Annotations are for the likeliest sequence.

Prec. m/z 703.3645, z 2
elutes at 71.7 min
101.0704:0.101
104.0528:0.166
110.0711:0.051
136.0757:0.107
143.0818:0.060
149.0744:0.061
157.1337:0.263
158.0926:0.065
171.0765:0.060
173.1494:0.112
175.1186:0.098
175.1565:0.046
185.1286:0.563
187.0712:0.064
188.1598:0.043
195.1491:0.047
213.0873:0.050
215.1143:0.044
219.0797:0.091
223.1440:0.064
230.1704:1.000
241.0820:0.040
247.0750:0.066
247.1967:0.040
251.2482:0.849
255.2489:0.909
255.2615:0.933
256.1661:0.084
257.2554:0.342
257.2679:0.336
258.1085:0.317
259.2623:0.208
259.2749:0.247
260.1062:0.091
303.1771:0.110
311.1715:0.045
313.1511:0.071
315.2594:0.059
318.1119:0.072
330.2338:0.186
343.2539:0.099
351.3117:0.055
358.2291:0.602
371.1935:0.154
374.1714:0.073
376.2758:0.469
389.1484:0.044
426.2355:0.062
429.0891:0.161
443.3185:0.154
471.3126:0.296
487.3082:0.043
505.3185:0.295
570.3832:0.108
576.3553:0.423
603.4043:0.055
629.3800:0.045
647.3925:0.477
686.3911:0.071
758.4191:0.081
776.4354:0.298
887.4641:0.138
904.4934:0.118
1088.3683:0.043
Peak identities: 376.2758 -> y1+ +K[+229.1629] | 505.3185 -> y2+ +E | 576.3553 -> y3+ +A | 647.3925 -> y4+ +A | 776.4354 -> y5+ +E | 904.4934 -> y6+ +Q | 185.1286 -> b2+ +LA | 256.1661 -> b3+ +A | 371.1935 -> b4+ +D | 487.3082 -> y2-H2O+ | 629.3800 -> y4-H2O+ | 758.4191 -> y5-H2O+ | 887.4641 -> y6-NH3+ | 157.1337 -> a2+ | 258.1085 -> internal-AAD | 318.1119 -> internal-ADM | 389.1484 -> internal-MQE | 101.0704 -> Imm-Q | 104.0528 -> Imm-M | 230.1704 -> cleaved tag
Sequence: LAADMQEAAEK[+229.1629]
Posterior probability: 99%
Competing matches: nothing close
PTMs: a TMT 6/10/11-plex tag on K11
Chemical formula: C56[13C]4H101N14[15N]O21S
Monoisotopic mass: 1404.7122 Da
Precursor mass error: +1.6 ppm
Bond coverage: 9 of 10
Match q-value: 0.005
Organism: Cyprinodon variegatus
Observed mass: 1404.714 Da

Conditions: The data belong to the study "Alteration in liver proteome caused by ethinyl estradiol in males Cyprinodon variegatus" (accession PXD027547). Material from Cyprinodon variegatus was analysed. The proteins were cleaved with trypsin. The instrument in this experiment was LTQ Orbitrap Elite.